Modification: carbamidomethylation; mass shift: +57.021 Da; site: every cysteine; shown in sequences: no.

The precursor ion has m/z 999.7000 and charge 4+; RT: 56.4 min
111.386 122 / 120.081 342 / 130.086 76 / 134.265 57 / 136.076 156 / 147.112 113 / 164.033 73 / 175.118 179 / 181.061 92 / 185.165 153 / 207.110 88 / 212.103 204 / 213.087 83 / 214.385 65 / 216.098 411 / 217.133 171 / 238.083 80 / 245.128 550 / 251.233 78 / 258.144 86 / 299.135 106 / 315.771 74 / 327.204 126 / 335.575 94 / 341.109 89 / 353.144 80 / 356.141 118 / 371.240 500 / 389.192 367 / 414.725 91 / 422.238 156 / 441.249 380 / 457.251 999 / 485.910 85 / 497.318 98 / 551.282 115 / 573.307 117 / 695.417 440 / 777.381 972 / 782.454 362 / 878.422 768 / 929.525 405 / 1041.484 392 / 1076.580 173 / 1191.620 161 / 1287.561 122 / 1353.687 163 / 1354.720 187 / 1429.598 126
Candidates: {"SQTAEYMQSHVEDFLPFLTNPNTGDMYTPEEFQK at M+1": "60%", "anything else": "40%"}
Precursor neutral mass: 3994.771 Da (M+1 peak)
What each peak is: 147.11: y1, 422.24: y3, 551.28: y4, 777.38: y6, 389.19: y6++, 878.42: y7, 1041.48: y8, 1287.56: y10, 216.10: b2, 130.09: y1-NH3, 258.14: y2-NH3, 299.14: b3-H2O, 120.08: imm F, 136.08: imm Y

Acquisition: The sample comes from Homo sapiens. The sample was digested using trypsin. Peptides were fragmented with HCD.